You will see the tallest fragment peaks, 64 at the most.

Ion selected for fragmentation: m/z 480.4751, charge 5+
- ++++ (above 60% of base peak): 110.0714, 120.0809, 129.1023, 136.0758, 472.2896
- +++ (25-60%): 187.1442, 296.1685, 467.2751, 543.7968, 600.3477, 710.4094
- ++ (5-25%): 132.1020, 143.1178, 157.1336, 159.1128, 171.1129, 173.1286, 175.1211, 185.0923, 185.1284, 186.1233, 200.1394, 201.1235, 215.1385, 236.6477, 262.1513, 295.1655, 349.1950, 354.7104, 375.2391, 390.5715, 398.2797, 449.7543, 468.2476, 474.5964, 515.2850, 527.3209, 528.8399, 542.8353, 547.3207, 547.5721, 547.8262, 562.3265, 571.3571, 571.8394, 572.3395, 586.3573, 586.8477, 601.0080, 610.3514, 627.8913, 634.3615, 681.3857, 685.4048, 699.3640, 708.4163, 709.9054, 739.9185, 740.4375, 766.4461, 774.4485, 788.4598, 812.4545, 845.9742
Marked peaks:
- 175.1211: y1
- 262.1513: y2
- 375.2391: y3
- 472.2896: y4
- 236.6477: y4(2+)
- 571.3571: y5
- 708.4163: y6
- 354.7104: y6(2+)
- 515.2850: y9(2+)
- 600.3477: b10(2+)
- 685.4048: b12(2+)
- 845.9742: b15(2+)
- 185.0923: a2
- 110.0714: H immonium
- 120.0809: F immonium
Sequence: DPSITRRIFILGPSHHVPLSR
Match probability: 90%
Mods: none
Formula: C108H176N34O28
Monoisotopic mass: 2397.3393 Da
Explained intensity: 33%
Cleavages seen: 8 of 20
Protein match: Protein MEMO1 (MEMO1, Q9Y316)
Protein positions: 67-87
Taxon: Homo sapiens
Observed mass: 2397.339 Da

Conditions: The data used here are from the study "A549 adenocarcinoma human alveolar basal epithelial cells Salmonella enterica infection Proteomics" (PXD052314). Species listed for the study: Escherichia coli and Homo sapiens. Conditions of this sample: strain: A549; material: cells. These are peptides measured without any protease digest. How were the spectra acquired? On Orbitrap Exploris 480, using HCD.